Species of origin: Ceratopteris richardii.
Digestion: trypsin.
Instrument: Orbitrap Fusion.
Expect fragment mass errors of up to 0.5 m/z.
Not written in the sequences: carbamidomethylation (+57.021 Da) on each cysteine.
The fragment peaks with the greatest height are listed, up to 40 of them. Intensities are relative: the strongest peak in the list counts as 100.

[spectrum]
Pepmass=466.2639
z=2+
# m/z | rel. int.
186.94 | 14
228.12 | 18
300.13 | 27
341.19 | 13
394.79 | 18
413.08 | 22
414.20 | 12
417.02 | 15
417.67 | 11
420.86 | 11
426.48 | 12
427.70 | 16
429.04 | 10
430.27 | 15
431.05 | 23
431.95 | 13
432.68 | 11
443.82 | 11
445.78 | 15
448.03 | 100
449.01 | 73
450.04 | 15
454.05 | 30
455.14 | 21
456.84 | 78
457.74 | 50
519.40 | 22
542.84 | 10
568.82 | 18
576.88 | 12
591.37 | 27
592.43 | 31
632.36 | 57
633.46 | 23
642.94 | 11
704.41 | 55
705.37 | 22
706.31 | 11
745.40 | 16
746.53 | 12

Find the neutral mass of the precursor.
With 1.00728 as the proton mass, (m/z − 1.00728) × 2 = 930.513 Da.

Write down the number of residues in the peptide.
Residues: 9.

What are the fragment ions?
mz,ion
186.94,b2
300.13,b3
456.84,precursor-H2O 2+
519.40,y5
632.36,y6
633.46,y6 iso1
745.40,y7

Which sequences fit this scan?
* DAILSSLGR, probability 95%

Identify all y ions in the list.
y5, y6 and y7.